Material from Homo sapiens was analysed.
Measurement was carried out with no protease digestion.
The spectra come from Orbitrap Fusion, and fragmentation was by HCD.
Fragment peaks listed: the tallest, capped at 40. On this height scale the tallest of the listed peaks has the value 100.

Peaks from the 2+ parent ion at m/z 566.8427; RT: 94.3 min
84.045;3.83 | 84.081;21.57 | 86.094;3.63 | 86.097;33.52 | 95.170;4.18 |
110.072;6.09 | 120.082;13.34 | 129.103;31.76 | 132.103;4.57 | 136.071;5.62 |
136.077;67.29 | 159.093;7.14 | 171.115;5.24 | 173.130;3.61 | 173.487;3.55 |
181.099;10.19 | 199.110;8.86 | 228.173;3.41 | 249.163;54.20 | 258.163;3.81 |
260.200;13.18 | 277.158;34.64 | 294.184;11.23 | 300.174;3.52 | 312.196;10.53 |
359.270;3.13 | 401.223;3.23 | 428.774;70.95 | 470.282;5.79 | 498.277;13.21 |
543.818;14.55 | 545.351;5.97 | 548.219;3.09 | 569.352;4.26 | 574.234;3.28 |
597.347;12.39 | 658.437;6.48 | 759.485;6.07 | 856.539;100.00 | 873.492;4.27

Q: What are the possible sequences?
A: YLPTLWVKL
Match confidence: 99%
Other contenders: none found

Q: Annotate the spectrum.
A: 84.081 -> imm K-NH3; 86.097 -> imm L/I; 132.103 -> y1; 136.077 -> imm Y; 159.093 -> imm W; 171.115 -> PT-CO internal; 181.099 -> PT-H2O internal; 199.110 -> PT internal; 228.173 -> VK internal; 249.163 -> a2; 260.200 -> y2; 277.158 -> b2; 294.184 -> LPT-H2O internal; 300.174 -> LW internal; 312.196 -> LPT internal; 359.270 -> y3; 401.223 -> TLW internal; 428.774 -> y7++; 498.277 -> PTLW internal; 545.351 -> y4; 597.347 -> PTLWV internal; 658.437 -> y5; 759.485 -> y6; 856.539 -> y7; 873.492 -> b7